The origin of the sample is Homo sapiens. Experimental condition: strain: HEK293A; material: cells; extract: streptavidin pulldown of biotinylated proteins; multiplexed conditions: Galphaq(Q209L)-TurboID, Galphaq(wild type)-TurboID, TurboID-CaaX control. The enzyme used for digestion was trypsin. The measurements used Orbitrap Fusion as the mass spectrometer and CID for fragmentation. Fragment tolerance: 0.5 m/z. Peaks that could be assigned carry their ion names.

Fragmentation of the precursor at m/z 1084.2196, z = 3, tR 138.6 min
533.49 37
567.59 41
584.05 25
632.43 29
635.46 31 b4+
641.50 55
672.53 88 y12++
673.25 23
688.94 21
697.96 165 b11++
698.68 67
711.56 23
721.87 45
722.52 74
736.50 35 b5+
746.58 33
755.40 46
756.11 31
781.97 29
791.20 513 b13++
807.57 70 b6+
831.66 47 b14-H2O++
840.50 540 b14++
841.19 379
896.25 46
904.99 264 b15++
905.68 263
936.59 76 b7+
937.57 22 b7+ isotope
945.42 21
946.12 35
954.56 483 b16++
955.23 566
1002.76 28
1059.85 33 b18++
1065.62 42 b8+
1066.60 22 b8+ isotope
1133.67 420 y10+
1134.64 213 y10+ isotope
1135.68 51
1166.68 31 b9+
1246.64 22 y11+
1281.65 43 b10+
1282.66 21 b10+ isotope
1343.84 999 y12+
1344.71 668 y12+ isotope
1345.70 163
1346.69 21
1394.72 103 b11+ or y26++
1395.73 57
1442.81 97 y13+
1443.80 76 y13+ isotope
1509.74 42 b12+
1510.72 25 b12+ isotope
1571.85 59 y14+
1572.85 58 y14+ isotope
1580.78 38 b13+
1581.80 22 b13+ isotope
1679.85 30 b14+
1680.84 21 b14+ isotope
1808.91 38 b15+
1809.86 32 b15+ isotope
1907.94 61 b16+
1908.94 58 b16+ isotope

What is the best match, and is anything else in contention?
[TMTpro]-ASTATAEETDIDAVEVPLPGNDVLEFSR 99%

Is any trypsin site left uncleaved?
No missed sites.

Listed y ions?
y10, y11, y12, y13 and y14.

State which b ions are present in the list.
b4, b5, b6, b7, b8, b9, b10, b11, b12, b13, b14, b15, b16 and b18.